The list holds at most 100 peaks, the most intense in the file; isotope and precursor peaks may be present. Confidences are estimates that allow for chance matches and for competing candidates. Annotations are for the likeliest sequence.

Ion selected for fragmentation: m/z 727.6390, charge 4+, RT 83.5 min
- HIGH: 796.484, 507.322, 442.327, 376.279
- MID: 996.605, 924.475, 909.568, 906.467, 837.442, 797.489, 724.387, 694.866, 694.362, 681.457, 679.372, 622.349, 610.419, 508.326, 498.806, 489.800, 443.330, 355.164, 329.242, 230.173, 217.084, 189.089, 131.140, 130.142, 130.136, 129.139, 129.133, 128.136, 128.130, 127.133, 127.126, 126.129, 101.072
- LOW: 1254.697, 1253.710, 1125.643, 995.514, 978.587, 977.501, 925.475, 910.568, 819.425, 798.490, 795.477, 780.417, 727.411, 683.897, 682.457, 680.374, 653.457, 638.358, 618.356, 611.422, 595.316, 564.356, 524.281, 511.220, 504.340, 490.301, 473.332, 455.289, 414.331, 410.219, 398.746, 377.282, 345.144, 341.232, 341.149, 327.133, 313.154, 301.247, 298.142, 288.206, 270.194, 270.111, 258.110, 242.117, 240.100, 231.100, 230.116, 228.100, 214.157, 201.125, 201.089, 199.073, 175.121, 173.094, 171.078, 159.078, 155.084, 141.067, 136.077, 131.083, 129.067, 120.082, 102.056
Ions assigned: 376.279 = y1 +K[TMT6plex], 507.322 = y2 +M, 622.349 = y3 +N[Deamidated], 679.372 = y4 +G, 780.417 = y5 +T, 837.442 = y6 +G, 924.475 = y7 +S, 995.514 = y8 +A, 329.242 = b1 +[TMT6plex]-V, 442.327 = b2 +I, 610.419 = b4 +PA, 681.457 = b5 +A, 796.484 = b6 +D, 909.568 = b7 +L, 996.605 = b8 +S, 1125.643 = b9 +E, 1253.710 = b10 +Q, 819.425 = y6-H2O, 410.219 = y6-H2O²⁺, 906.467 = y7-H2O, 977.501 = y8-H2O, 978.587 = b8-H2O, 301.247 = a1, 414.331 = a2, 653.457 = a5, 129.067 = int(AG), 131.083 = int(GT-CO), 141.067 = int(GT-H2O), 155.084 = int(TA-H2O), 159.078 = int(GT), 171.078 = int(ST-H2O), 173.094 = int(TA), 189.089 = int(ST), 199.073 = int(SE-H2O), 201.089 = int(EA), 201.125 = int(LS), 217.084 = int(SE), 230.116 = int(TAG), 231.100 = int(TE), 240.100 = int(EQ-H2O), 258.110 = int(EQ), 327.133 = int(SEQ-H2O), 345.144 = int(SEQ), 355.164 = int(PAAD), 101.072 = imm(Q), 102.056 = imm(E), 230.173 = tag ion, 126.129 = tag reporter, 127.126 = tag reporter, 127.133 = tag reporter, 128.130 = tag reporter, 128.136 = tag reporter, 129.133 = tag reporter, 129.139 = tag reporter, 130.136 = tag reporter, 130.142 = tag reporter, 131.140 = tag reporter, 377.282 = y1 isotope, 443.330 = b2 isotope, 508.326 = y2 isotope, 611.422 = b4 isotope, 680.374 = y4 isotope, 682.457 = b5 isotope, 797.489 = b6 isotope, 798.490 = b6 2nd isotope, 910.568 = b7 isotope, 925.475 = y7 isotope
Proposed peptide: [TMT6plex]-VIPAADLSEQISTAGTEASGTGN[Deamidated]MK[TMT6plex], firm, 99%
Modified residues: a TMT 6/10/11-plex tag on the N-terminus, deamidation on N23 and a TMT 6/10/11-plex tag on K25
Precursor mass error: +11.0 ppm
Bond coverage: 17 of 24
Order taken from the database: P3-A4, I11-E17

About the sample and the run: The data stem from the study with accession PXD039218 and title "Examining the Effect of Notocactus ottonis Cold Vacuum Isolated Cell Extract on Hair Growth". Experimental condition: organism: Mus musculus; material: skin; treatment: vehicle (propylene glycol, ethanol, water); time: 1 week; fraction: 4. Proteolysis was carried out with trypsin. The instrument was Q Exactive, and the fragmentation method was HCD.